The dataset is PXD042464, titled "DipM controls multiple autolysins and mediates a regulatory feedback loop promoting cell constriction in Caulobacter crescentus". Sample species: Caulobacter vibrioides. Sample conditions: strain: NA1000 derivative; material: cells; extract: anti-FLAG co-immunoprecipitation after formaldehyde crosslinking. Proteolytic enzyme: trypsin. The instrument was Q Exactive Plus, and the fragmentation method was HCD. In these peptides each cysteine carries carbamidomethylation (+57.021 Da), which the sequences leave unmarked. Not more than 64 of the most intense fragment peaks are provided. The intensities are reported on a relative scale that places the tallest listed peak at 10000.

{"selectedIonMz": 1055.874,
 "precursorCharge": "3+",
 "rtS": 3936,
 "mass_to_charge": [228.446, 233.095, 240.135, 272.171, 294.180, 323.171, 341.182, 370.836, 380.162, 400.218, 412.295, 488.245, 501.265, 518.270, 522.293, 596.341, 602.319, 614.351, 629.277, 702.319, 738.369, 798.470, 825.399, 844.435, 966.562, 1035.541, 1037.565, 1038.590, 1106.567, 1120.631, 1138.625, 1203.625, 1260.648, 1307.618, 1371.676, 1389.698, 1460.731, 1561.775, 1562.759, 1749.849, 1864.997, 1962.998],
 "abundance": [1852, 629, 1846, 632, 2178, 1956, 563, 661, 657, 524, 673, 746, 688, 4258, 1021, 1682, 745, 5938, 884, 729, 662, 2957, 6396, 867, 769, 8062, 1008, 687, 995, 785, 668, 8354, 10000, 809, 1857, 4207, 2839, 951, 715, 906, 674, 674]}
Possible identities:
#1 AIKVGDTLPAATFMTSTAEGPAPISTDDIFK, firm
Modified residues: none | Theoretical neutral mass: 3164.5951 Da | Intensity explained: 80% | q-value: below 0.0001 | Protein match: Glutathione-dependent peroxiredoxin (CCNA_03505, A0A0H3CD91) | Location: 2-32 | Measured neutral mass: 3164.600 Da
Annotation: y2 = 294.180, y4 = 522.293, y6 = 738.369, y7 = 825.399, y9 = 1035.541, y9^2 = 518.270, y10 = 1106.567, y11 = 1203.625, y11^2 = 602.319, y12 = 1260.648, y13 = 1389.698, y14 = 1460.731, y15 = 1561.775, y17 = 1749.849, b4 = 412.295, b8 = 798.470, b10 = 966.562, b12 = 1138.625, b20 = 1962.998, y13-H2O = 1371.676, b12-H2O = 1120.631, b17-H2O^2 = 844.435, int. MT = 233.095, int. PAA = 240.135, int. GPAP = 323.171, int. PAAT = 341.182, int. TFM = 380.162, int. KVGD = 400.218, int. PISTDD = 629.277